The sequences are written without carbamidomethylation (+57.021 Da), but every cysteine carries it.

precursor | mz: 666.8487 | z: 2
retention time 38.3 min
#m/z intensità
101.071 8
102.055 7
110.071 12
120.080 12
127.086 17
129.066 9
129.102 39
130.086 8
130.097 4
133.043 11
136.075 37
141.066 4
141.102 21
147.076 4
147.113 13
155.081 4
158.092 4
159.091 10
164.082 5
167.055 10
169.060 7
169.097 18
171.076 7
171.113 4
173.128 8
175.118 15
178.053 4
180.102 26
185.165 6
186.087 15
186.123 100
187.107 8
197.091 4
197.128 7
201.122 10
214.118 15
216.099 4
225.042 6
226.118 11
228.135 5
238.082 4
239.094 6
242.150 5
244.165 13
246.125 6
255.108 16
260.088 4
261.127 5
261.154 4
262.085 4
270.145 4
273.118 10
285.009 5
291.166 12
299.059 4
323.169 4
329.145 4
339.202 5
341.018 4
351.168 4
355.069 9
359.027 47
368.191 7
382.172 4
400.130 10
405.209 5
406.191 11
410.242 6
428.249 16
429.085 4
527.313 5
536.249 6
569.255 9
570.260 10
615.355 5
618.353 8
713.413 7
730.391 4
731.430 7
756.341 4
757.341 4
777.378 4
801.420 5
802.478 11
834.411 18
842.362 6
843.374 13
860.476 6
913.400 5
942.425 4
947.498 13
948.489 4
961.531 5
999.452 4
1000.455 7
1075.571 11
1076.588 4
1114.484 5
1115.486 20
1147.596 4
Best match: GQSIIGLQMGSNK, probability 90%
Modified residues: none | Chemical formula: C55H97N17O19S | Bonds covered: 9 of 12 | Species: Elysia crispata | Neutral mass: 1331.683 Da
Fragment matches: 101.071 = Q immonium, 129.102 = y1-H2O, 130.086 = y1-NH3, 147.113 = y1, 158.092 = a2, 169.060 = b2-NH3, 186.087 = b2, 255.108 = b3-H2O, 261.154 = y2, 273.118 = b3, 368.191 = b4-H2O, 405.209 = y4, 536.249 = y5, 777.378 = y7, 834.411 = y8, 947.498 = y9, 1147.596 = y11

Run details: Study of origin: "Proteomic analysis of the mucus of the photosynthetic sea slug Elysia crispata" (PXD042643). Origin (species): Elysia crispata. The sample: material: mucus; time: adult. Proteins were proteolysed with trypsin. Spectra were acquired by HCD fragmentation; the instrument was Q Exactive.